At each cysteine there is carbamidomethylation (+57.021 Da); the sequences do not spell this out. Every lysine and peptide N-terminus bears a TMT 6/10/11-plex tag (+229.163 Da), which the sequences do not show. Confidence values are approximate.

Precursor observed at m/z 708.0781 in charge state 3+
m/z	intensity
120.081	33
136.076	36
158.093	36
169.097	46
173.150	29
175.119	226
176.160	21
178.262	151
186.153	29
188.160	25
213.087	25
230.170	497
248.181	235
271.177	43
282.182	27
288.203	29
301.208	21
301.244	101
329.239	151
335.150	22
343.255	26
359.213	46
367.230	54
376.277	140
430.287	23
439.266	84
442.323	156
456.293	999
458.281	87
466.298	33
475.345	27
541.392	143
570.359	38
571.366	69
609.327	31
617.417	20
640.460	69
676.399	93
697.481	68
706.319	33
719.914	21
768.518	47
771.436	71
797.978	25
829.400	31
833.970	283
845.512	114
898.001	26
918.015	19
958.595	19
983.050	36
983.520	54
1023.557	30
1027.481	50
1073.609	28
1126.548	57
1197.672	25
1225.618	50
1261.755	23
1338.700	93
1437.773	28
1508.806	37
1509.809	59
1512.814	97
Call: VLVVGATNRPDSLDPALR
Certainty: 99%
PTMs: only the fixed ones; Mass error: +0.7 ppm; Share of listed intensity explained: 62%; Bonds covered: 12 of 17; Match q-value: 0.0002; Protein: Nuclear valosin-containing protein-like (Nvl, A0A8C2LNT3); Position in protein: 403-420; Species: Cricetulus griseus
Annotation: 175.12 = y1 | 288.20 = y2 | 456.29 = y4 | 771.44 = y7 | 983.52 = y9 | 329.24 = b1 | 442.32 = b2 | 541.39 = b3 | 640.46 = b4 | 697.48 = b5 | 768.52 = b6 | 570.36 = b9 2+ | 676.40 = b11 2+ | 719.91 = b12 2+ | 833.97 = b14 2+ | 918.02 = b16 2+ | 158.09 = y1-NH3 | 271.18 = y2-NH3 | 439.27 = y4-NH3 | 301.24 = a1 | 169.10 = int(PA) | 213.09 = int(PD) | 282.18 = int(PAL) | 230.17 = intact tag

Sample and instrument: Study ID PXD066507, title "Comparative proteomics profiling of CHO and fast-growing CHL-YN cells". The origin of the sample is Cricetulus griseus. Digestion: trypsin. Mass spectrometer: Orbitrap Fusion Lumos. Fragmentation method: HCD.